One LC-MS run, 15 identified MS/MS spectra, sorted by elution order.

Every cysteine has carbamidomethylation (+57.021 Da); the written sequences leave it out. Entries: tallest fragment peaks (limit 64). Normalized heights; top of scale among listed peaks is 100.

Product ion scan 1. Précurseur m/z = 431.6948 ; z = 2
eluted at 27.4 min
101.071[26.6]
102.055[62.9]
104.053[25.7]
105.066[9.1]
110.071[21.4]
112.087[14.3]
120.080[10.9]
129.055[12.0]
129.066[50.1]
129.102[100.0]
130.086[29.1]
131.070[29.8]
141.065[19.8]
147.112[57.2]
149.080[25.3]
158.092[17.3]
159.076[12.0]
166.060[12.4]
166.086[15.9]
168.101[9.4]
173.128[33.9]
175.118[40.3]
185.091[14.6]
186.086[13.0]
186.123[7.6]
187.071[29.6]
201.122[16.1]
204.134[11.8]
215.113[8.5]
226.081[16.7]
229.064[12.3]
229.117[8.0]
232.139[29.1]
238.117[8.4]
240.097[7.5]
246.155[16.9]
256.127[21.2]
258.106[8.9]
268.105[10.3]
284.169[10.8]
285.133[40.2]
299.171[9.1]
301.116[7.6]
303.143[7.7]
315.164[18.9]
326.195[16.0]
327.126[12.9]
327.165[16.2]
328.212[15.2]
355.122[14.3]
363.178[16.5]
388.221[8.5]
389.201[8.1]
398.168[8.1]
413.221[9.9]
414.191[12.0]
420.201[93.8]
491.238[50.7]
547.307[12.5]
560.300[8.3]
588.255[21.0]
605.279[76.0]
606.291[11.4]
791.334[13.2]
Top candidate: AGENAGMGR (0.99)
Ion assignments:
a2 101.071
imm. E 102.055
imm. M 104.053
imm. R-NH3 112.087
b2 129.066
y1-NH3 158.092
y1 175.118
y2-NH3 215.113
y2 232.139
b3-H2O 240.097
b3 258.106
y6++ 303.143
b4-NH3 355.122
y3 363.178
y4 420.201
y5 491.238
y6-NH3 588.255
y6 605.279
y8 791.334

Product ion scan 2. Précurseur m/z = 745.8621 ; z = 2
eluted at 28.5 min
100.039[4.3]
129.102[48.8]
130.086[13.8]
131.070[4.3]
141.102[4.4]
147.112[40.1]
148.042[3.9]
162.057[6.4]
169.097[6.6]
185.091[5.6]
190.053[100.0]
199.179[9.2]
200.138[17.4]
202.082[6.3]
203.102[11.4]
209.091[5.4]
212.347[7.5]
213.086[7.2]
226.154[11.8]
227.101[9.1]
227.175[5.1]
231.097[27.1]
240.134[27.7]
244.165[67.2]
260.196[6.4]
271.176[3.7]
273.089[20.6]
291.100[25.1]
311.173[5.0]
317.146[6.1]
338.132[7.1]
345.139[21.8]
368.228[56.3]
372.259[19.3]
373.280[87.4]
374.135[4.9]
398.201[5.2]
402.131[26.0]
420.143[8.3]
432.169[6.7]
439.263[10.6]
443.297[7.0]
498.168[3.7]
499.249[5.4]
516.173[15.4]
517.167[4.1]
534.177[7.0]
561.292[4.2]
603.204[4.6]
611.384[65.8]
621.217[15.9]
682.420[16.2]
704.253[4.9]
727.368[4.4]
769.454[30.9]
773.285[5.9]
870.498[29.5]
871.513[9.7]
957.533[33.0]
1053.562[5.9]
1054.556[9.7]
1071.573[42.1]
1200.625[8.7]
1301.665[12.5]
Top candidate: (ac)-M(ox)TENSTSAPAAKPK (0.99)
Ion assignments:
y1-H2O 129.102
y1-NH3 130.086
int AP-CO 141.102
y1 147.112
a1 162.057
int AP 169.097
b1 190.053
int AK 200.138
int NS 202.082
int TE-CO 203.102
int TE-H2O 213.086
y2-H2O 226.154
b2-CH4SO 227.101
int TE 231.097
int APA 240.134
y2 244.165
int AAK 271.176
b2-H2O 273.089
b2 291.100
int APAA 311.173
int TEN 345.139
int PAAK 368.228
y3 372.259
b3-H2O 402.131
b3 420.143
int TENS 432.169
y4 443.297
b4-H2O 516.173
b5-H2O 603.204
y6 611.384
b5 621.217
y7 682.420
b6-H2O 704.253
y8 769.454
y9 870.498
y10 957.533
y11-H2O 1053.562
y11-NH3 1054.556
y11 1071.573
y12 1200.625
y13 1301.665

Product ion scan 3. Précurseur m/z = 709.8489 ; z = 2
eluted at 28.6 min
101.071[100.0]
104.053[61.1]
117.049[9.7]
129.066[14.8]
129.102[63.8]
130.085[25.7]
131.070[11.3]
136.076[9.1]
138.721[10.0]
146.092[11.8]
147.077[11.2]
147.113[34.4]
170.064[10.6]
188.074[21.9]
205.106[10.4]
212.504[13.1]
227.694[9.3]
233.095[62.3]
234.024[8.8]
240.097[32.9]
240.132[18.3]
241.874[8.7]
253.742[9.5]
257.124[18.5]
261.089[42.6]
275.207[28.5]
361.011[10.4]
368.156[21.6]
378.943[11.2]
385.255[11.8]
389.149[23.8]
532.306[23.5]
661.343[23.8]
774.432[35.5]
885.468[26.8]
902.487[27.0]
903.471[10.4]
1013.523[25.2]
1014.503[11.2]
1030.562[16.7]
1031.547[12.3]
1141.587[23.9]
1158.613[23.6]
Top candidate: MEQQQLEEQKK (0.99)
Ion assignments:
imm. Q 101.071
imm. M 104.053
y1-H2O 129.102
y1-NH3 130.085
y1 147.113
a2 233.095
int QQ 257.124
b2 261.089
y2 275.207
y3-H2O 385.255
b3 389.149
y4 532.306
y5 661.343
y6 774.432
y7-NH3 885.468
y7 902.487
y8-NH3 1013.523
y8 1030.562
y9-NH3 1141.587
y9 1158.613

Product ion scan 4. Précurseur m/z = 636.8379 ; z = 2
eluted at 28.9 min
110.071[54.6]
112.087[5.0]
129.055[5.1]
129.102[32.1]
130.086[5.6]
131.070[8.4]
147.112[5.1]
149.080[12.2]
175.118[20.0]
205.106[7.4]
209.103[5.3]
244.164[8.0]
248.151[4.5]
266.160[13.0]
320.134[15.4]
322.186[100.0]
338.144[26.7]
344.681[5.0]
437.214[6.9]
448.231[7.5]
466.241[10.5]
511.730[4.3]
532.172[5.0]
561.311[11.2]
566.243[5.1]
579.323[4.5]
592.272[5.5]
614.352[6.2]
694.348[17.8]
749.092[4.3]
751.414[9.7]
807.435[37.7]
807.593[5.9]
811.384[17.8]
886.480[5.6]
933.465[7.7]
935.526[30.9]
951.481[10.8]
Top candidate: EAHKLKEDFR (0.99)
Ion assignments:
imm. H 110.071
imm. R-NH3 112.087
y1 175.118
int AH 209.103
int HK 266.160
b3-H2O 320.134
y2 322.186
b3 338.144
y3 437.214
b4-H2O 448.231
b4 466.241
b5-H2O 561.311
b5 579.323
y5 694.348
y6 807.435
b8-H2O 933.465
y7 935.526
b8 951.481

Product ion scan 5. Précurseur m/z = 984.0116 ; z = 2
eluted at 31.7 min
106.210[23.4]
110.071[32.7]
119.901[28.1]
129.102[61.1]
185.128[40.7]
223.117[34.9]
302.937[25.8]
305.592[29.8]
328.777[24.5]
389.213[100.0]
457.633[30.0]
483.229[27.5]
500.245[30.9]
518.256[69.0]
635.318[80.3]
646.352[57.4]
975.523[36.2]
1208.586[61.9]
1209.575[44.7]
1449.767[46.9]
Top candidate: IAVNQHMREEIKENQK (0.90)
Ion assignments:
imm. H 110.071
y1-H2O 129.102
b2 185.128
y3 389.213
y4-H2O 500.245
y4 518.256
y5 646.352
b10 1208.586
b12 1449.767

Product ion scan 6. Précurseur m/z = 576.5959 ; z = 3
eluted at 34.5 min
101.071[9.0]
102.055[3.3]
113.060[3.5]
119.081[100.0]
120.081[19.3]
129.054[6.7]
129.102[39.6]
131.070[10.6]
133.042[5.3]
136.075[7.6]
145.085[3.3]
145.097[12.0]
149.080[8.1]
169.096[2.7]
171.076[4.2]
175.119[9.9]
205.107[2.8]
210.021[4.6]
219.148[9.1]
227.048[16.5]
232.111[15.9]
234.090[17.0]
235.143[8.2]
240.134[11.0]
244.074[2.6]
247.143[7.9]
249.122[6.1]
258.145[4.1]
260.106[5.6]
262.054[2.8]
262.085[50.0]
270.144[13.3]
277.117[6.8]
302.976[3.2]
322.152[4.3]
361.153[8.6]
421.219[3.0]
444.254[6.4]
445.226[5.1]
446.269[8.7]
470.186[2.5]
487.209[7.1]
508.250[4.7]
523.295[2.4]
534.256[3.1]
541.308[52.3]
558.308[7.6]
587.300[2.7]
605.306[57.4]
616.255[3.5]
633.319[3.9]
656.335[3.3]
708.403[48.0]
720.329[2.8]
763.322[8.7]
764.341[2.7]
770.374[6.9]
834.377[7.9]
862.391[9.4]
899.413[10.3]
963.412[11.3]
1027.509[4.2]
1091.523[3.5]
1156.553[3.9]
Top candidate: TCVFEKENDPSVM(ox)R (0.99)
Ion assignments:
imm. E 102.055
imm. F 120.081
imm. C(cam) 133.042
y1 175.119
a2 234.090
b2-H2O 244.074
b2 262.085
y2 322.152
b3 361.153
y3 421.219
y4-CH4SO 444.254
int KEND 487.209
y4 508.250
int FEKE 534.256
y5-CH4SO 541.308
y5-H2O 587.300
y5 605.306
y6-CH4SO 656.335
y6 720.329
y7-CH4SO 770.374
y7 834.377
y8-CH4SO 899.413
y8 963.412
y9-CH4SO 1027.509
y9 1091.523
y10-CH4SO 1156.553

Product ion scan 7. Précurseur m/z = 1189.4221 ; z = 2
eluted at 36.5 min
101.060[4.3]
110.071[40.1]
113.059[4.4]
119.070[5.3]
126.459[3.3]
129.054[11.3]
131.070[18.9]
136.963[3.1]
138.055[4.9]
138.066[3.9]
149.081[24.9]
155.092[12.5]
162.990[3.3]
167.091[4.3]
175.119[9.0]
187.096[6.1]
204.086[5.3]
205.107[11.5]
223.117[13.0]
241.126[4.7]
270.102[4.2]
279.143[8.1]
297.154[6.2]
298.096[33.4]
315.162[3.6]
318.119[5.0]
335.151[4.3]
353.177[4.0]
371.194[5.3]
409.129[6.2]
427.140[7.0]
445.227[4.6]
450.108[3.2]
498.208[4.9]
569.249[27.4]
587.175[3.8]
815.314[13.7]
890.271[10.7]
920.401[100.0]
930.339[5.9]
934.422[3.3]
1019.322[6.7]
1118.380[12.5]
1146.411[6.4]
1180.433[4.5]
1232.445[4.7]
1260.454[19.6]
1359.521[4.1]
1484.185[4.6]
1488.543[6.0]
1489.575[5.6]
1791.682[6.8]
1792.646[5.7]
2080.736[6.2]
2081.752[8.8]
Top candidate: HCECSTDEVNSEDMDAYCR (0.99)
Ion assignments:
imm. H 110.071
y1 175.119
a2 270.102
b2 298.096
y2-NH3 318.119
y2 335.151
b3-H2O 409.129
b3 427.140
int CEC 450.108
y3 498.208
y4 569.249
b4 587.175
y6 815.314
b7 890.271
y7 930.339
b8 1019.322
b9 1118.380
y9 1146.411
prec-H2O++ 1180.433
b10 1232.445
y10 1260.454
y11 1359.521
y15 1791.682
y17 2080.736
y17 M+1 2081.752

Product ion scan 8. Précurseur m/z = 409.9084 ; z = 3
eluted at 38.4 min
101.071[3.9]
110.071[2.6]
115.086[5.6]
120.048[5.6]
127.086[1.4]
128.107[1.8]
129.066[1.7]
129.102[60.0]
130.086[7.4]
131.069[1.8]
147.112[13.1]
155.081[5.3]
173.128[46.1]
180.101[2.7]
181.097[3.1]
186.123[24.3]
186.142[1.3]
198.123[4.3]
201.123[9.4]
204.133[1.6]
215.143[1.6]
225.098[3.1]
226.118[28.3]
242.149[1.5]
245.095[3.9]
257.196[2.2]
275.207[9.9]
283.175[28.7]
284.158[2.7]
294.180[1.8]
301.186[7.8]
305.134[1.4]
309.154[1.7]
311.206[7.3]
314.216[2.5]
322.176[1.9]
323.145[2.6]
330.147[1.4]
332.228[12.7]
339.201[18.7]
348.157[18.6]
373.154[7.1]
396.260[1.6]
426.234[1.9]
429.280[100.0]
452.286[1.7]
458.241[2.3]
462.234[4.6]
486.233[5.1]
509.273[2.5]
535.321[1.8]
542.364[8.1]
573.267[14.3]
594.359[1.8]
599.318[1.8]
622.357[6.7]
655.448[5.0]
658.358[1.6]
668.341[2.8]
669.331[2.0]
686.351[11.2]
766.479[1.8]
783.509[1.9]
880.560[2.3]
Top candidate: SLM(ox)PQIIPGKK (0.99)
Ion assignments:
imm. Q 101.071
int PG-CO 127.086
y1-H2O 129.102
y1-NH3 130.086
y1 147.112
int PG 155.081
a2 173.128
int GK 186.123
int PQ-CO 198.123
b2 201.123
y4++ 215.143
int PQ 226.118
int QI 242.149
int M(ox)P 245.095
y2-H2O 257.196
y2 275.207
int PGK 283.175
b3-CH4SO 284.158
y3-H2O 314.216
b3-H2O 330.147
y3 332.228
int PQI 339.201
b3 348.157
int M(ox)PQ 373.154
int IPGK 396.260
y4 429.280
int PQII 452.286
int LM(ox)PQ 486.233
b5-CH4SO 509.273
y5 542.364
b5 573.267
b6-CH4SO 622.357
y6 655.448
a6 658.358
b6-H2O 668.341
b6-NH3 669.331
b6 686.351
y7-NH3 766.479
y7 783.509
y8 880.560

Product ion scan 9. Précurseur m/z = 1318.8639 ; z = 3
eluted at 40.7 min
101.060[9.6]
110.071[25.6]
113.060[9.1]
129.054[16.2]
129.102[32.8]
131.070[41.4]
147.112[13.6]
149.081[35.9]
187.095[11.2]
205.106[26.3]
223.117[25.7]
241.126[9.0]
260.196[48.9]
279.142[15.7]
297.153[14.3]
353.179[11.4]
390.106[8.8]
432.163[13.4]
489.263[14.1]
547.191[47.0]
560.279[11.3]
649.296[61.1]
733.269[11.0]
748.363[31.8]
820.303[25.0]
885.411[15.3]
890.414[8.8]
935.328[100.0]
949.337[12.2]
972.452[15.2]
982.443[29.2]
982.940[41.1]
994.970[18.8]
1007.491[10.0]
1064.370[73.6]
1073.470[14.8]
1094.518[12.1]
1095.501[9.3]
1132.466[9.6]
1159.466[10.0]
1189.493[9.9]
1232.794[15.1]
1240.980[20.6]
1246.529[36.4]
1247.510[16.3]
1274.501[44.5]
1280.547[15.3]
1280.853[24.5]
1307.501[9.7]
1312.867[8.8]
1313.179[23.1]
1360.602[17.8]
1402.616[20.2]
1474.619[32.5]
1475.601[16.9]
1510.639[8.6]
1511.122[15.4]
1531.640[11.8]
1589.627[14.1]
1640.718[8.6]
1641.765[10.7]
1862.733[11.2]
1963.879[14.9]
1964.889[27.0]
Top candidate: DCRDWSDEPIKECGTNECLDNNGGCSHVCNDLK (0.99)
Ion assignments:
imm. H 110.071
y1-H2O 129.102
y1 147.112
y2 260.196
int CND 390.106
b3 432.163
y4 489.263
b4 547.191
y5 649.296
b5 733.269
y6 748.363
b6 820.303
y7 885.411
b7 935.328
y8 972.452
b8 1064.370
y9 1132.466
y10 1189.493
b20++ 1240.980
y11 1246.529
b10 1274.501
prec-H2O+++ 1312.867
prec-NH3+++ 1313.179
b11 1402.616
y13 1474.619
y26++ 1510.639
b12 1531.640
y14 1589.627
y16 1862.733

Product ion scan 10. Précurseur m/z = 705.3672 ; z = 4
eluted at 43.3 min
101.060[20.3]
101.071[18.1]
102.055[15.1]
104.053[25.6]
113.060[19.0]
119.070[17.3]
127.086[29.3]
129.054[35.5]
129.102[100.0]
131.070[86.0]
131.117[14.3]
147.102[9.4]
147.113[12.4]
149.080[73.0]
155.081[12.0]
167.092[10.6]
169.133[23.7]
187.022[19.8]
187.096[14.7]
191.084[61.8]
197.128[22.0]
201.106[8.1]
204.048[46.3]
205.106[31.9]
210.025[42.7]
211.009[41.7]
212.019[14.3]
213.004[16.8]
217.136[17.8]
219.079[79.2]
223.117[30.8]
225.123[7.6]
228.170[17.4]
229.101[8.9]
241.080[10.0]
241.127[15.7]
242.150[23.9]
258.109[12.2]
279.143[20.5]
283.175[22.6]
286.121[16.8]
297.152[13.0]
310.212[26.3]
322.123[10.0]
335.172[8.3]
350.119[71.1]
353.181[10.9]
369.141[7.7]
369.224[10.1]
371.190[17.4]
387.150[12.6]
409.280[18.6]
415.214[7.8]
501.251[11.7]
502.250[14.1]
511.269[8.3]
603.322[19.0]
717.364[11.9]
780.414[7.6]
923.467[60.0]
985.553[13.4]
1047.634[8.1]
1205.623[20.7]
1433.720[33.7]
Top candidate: M(ox)AMLQEEPVIVKPMPGKPNTQNPPR (0.85); MAM(ox)LQEEPVIVKPMPGKPNTQNPPR (0.05)
Same sequence; the site is what is uncertain.
Ion assignments for the first candidate:
imm. Q 101.071
imm. E 102.055
imm. M 104.053
b2-CH4SO 155.081
a2 191.084
b2 219.079
int PGK 283.175
b3-CH4SO 286.121
int PVI 310.212
a3 322.123
b3 350.119
int LQE-H2O 353.181
int QEE-H2O 369.141
y3 369.224
int LQE 371.190
int QEE 387.150
int PVIV 409.280
int PMPGK 511.269
y11++ 603.322
y13++ 717.364
y8 923.467
y18++ 985.553
y11 1205.623
y13 1433.720

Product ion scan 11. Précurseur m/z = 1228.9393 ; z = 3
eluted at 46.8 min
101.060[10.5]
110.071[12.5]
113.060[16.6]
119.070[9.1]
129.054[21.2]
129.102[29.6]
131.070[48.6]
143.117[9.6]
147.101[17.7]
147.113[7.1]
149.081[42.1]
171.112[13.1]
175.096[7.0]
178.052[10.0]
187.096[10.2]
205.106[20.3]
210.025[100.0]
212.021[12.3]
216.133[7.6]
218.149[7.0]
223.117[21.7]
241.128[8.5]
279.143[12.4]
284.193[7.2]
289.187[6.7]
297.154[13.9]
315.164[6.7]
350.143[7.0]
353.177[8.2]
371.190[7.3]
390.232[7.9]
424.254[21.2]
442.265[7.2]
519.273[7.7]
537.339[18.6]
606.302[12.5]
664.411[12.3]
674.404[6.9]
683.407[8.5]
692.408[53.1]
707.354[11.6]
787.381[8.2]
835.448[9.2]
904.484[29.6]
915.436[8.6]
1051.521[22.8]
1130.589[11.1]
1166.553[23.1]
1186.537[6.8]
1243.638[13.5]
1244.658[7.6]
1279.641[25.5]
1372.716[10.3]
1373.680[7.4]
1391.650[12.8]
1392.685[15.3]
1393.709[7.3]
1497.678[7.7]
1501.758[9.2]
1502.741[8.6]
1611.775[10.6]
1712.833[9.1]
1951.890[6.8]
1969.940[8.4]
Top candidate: AVLGTIHPDPEIEESKQETSMILDSEKTSETAAK (0.99)
Ion assignments:
imm. H 110.071
y1-H2O 129.102
a2 143.117
y1 147.113
b2 171.112
y2 218.149
b3 284.193
y3 289.187
int HPD 350.143
y4 390.232
b5-H2O 424.254
b5 442.265
y5 519.273
b6-H2O 537.339
y6 606.302
a7 664.411
b7-H2O 674.404
b7 692.408
y7 707.354
y8 835.448
b9 904.484
y10 1051.521
b11 1130.589
y11 1166.553
y12 1279.641
b13 1372.716
b14 1501.758
y18-NH3 1951.890

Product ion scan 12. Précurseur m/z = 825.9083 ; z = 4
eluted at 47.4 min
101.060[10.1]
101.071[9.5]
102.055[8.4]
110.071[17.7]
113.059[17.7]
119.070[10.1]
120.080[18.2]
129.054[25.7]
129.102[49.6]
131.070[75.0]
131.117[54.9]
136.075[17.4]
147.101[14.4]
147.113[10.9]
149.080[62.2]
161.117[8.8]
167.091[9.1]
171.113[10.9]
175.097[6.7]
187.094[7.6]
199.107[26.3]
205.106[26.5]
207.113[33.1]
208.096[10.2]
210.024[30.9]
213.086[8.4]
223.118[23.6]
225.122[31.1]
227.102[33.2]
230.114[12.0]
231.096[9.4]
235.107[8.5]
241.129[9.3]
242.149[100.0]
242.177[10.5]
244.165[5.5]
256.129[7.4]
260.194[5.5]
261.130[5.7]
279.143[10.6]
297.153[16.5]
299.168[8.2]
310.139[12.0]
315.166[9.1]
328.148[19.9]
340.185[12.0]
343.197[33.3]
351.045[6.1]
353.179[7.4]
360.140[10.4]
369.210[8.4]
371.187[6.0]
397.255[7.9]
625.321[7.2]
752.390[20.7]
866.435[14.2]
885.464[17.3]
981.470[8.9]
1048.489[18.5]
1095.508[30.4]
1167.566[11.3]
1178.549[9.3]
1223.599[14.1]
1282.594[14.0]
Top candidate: IQTPELGEVFQNKDSDYLKNDNPEEHLK (0.90)
Ion assignments:
imm. Q 101.071
imm. E 102.055
imm. H 110.071
imm. F 120.080
y1-H2O 129.102
imm. Y 136.075
y1 147.113
b2-NH3 225.122
b2 242.149
y2 260.194
int TPE-H2O 310.139
int TPE 328.148
int PEL 340.185
b3 343.197
y3 397.255
int PELGEV 625.321
y6 752.390
y7 866.435
y8 981.470
y9 1095.508
y10 1223.599

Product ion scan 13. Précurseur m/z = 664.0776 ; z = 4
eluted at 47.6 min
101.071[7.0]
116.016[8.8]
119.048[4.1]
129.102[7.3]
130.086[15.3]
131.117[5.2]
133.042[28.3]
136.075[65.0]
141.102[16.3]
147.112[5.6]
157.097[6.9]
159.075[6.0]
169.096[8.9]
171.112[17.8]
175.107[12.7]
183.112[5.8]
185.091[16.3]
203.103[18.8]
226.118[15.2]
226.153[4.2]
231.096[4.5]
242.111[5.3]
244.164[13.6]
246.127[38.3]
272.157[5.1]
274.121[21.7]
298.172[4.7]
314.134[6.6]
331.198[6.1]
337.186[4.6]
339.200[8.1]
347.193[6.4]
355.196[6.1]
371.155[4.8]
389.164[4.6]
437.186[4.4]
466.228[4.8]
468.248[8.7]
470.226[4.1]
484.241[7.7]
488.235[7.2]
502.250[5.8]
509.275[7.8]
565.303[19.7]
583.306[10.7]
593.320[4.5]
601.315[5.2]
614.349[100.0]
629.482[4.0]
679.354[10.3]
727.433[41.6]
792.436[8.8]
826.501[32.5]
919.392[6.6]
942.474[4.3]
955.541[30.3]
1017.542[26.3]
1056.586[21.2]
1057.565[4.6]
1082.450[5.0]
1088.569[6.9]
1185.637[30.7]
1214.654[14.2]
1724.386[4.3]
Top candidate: TTLSNGGCQYLCLPAPQINPHSPK (0.99)
Ion assignments:
imm. Q 101.071
y1-H2O 129.102
y1-NH3 130.086
imm. C(cam) 133.042
imm. Y 136.075
y1 147.112
y3-H2O++ 157.097
a2 175.107
b2-H2O 185.091
b2 203.103
y4-NH3++ 226.118
y2-H2O 226.153
y2 244.164
b3-H2O 298.172
y3 331.198
int PQI 339.200
int YLC 437.186
y4 468.248
y9++ 509.275
y5 565.303
y11++ 593.320
y6 679.354
y7 792.436
b9 919.392
y9 1017.542
b10 1082.450
y10 1088.569
y11 1185.637

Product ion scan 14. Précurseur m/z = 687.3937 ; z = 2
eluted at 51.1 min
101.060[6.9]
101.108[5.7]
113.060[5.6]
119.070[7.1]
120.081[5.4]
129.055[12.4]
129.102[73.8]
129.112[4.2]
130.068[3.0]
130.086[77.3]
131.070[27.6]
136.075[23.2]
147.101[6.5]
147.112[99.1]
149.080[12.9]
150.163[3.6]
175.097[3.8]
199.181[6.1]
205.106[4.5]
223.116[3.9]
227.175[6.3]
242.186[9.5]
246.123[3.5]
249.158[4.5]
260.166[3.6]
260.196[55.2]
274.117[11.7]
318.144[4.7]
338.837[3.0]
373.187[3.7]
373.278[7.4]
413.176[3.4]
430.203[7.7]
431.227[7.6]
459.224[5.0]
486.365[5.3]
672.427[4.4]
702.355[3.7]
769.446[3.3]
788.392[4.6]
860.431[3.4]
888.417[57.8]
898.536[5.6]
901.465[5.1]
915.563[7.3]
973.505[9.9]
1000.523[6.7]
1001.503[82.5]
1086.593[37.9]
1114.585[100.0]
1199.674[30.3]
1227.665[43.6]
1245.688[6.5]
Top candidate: (pyro)-QAYISRGELLLK (0.99)
Ion assignments:
imm. K 101.108
y1-H2O 129.102
imm. R 129.112
y1-NH3 130.086
imm. Y 136.075
y1 147.112
int LL-CO 199.181
int LL 227.175
y2-H2O 242.186
y2 260.196
a3 318.144
y3 373.278
int SRGE 430.203
a4 431.227
b4 459.224
y4 486.365
y6 672.427
b6 702.355
b8 888.417
y8-NH3 898.536
y8 915.563
a9 973.505
b9 1001.503
a10 1086.593
b10 1114.585
a11 1199.674
b11 1227.665

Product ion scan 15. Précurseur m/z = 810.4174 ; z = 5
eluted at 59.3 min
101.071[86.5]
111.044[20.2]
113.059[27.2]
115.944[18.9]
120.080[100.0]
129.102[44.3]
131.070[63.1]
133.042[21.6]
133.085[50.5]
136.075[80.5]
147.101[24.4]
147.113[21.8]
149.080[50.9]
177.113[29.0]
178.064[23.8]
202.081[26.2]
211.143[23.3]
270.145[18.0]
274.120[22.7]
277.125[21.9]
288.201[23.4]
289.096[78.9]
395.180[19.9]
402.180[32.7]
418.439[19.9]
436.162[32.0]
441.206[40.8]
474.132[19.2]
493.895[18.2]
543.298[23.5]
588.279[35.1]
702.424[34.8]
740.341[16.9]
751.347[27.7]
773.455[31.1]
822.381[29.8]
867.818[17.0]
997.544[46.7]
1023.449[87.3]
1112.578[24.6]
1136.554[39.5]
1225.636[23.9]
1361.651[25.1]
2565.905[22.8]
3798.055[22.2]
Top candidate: KEMAQYASNITSVLCQFPSQQIANILDSHAATLNRK (0.90)
Ion assignments:
imm. Q 101.071
imm. F 120.080
y1-H2O 129.102
imm. C(cam) 133.042
imm. Y 136.075
y1 147.113
int LCQ 402.180
int CQF 436.162
int PSQQ 441.206
b5 588.279
y6 702.424
b6 751.347
y7 773.455
b7 822.381
y9 997.544
b9 1023.449
y10 1112.578
b10 1136.554

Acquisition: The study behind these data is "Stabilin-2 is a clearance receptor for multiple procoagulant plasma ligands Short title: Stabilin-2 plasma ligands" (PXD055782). The sample is from Homo sapiens. Sample details: material: cultured cells incubated with human plasma; treatment: human plasma and biotin (TurboID proximity labeling); extract: streptavidin pull-down of biotinylated proteins. Digestion of the proteins employed trypsin. Fragmentation by HCD; spectra measured on Q Exactive.